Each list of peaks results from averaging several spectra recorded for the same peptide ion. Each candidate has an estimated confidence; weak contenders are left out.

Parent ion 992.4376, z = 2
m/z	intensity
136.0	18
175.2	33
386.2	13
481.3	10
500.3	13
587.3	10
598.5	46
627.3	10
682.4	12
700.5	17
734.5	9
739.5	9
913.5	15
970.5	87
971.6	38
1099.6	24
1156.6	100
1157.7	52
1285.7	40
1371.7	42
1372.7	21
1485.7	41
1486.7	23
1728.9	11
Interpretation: (+42.01)-AAAGGENSGAGEGEGEFYLR
Conf.: 99%
Also possible: -
PTMs: acetylation on the N-terminus; Monoisotopic mass: 1982.8606 Da; Intensity explained: 88%; Residues whose order the peaks leave open: A1-A3, G4-E6, G9-A10, E14-E16, F17-L19
Ion assignments: y1+ 175.2, y4+ 598.5, y7+ 913.5, y8+ 970.5, y9+ 1099.6, y10+ 1156.6, y13+ 1371.7, y14+ 1485.7, y17+ 1728.9, b8+ 700.5, y14-H2O++ 734.5, b6-H2O+ 481.3, b8-H2O+ 682.4, b9-H2O+ 739.5, immonium Y 136.0, y8+ iso1 971.6, y10+ iso1 1157.7, y13+ iso1 1372.7, y14+ iso1 1486.7

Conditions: organism=Zea mays. The fragments were produced by HCD. Fragment tolerance: 0.5 m/z.